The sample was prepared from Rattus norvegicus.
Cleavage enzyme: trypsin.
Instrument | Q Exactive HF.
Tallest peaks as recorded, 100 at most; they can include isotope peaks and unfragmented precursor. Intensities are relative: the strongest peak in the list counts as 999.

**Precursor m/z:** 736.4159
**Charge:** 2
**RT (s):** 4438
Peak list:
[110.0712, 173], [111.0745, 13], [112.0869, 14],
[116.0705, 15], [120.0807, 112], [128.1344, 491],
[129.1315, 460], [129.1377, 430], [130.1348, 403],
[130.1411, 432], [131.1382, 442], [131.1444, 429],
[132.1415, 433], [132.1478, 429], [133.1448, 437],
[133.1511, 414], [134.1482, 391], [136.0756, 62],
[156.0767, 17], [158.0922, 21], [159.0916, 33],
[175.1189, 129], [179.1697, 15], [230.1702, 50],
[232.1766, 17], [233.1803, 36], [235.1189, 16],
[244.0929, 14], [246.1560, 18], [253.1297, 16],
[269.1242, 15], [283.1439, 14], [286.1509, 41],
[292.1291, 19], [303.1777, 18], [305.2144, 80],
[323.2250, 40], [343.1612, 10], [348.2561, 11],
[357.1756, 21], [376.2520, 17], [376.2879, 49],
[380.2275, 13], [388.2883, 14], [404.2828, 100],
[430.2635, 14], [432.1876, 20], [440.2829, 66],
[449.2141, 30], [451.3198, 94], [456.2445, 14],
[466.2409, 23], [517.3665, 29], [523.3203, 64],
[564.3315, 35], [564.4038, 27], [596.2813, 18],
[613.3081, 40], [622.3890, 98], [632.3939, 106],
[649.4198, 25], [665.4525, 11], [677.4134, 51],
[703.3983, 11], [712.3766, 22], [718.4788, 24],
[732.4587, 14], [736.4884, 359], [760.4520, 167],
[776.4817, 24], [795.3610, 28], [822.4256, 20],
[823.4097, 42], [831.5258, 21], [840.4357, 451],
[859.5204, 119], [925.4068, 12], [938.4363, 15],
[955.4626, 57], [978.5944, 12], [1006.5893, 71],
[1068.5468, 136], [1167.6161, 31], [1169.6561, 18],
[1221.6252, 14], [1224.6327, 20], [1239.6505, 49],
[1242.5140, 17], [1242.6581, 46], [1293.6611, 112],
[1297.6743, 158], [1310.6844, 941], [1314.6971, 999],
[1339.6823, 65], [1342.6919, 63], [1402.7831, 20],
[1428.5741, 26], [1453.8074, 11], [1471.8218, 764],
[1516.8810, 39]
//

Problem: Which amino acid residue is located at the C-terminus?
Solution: R, arginine.

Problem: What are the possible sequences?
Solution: [TMTpro]-VLDQVFYQR
Match probability: 99%
Alternative assignments: -

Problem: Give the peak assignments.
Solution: y1 (175.12), y2 (303.18), y3 (466.24), y4 (613.31), y5 (712.38), y6 (840.44), y7 (955.46), y8 (1068.55), b1 (404.28), b2 (517.37), b3 (632.39), b4 (760.45), b5 (859.52), b6 (1006.59), b7 (1169.66), y1-NH3 (158.09), y2-NH3 (286.15), y3-NH3 (449.21), y4-NH3 (596.28), y6-NH3 (823.41), y7-NH3 (938.44), a1 (376.29), a4 (732.46), a5 (831.53), a6 (978.59), parent (1471.82), int. DQV (343.16), int. LDQ (357.18), int. LDQV (456.24), imm. R-NH3 (112.09), imm. F (120.08), imm. Y (136.08), whole tag (305.21), reporter (128.13), reporter (129.13), reporter (129.14), reporter (130.13), reporter (130.14), reporter (131.14), reporter (131.14), reporter (132.14), reporter (132.15), reporter (133.14), reporter (133.15), reporter (134.15)

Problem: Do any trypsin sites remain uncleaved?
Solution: None were missed.